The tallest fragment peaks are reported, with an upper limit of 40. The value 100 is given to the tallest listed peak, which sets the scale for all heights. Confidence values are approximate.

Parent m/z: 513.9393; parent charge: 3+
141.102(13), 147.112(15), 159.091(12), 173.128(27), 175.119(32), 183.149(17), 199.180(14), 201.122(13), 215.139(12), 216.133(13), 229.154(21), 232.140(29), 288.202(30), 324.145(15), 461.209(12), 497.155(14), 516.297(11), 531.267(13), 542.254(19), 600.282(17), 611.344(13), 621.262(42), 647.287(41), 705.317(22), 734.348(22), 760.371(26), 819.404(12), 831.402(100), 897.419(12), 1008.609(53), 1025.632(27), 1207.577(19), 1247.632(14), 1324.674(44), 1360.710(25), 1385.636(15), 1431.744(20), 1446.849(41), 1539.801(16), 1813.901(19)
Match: SKVQSLHLWNN[Deamidated]GR
Reliability: good
Modifications: deamidation on N11; Monoisotopic mass: 1538.7954 Da; Error: +0.5 ppm; Cleavages seen: 6 of 12; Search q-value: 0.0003; Protein: Exostosin-1 (EXT1, Q16394); Residues: 176-188
Assignments:
mz,ion
159.091,imm(W)
175.119,y(1)
216.133,b(2)
232.140,y(2)
324.145,y(5)^2
461.209,y(4)
647.287,y(5)
760.371,y(6)
1324.674,y(11)
1539.801,prec

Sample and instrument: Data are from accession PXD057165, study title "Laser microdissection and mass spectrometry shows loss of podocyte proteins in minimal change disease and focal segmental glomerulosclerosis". The sample derives from Homo sapiens. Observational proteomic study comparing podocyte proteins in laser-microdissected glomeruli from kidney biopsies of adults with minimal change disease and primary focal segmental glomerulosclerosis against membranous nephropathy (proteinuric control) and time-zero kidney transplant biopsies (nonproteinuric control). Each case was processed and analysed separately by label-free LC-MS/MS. Conditions of this sample: material: kidney glomeruli (laser-microdissected, FFPE biopsy); clinical group: membranous nephropathy. Enzyme: trypsin. Mass spectrometer used: Q Exactive.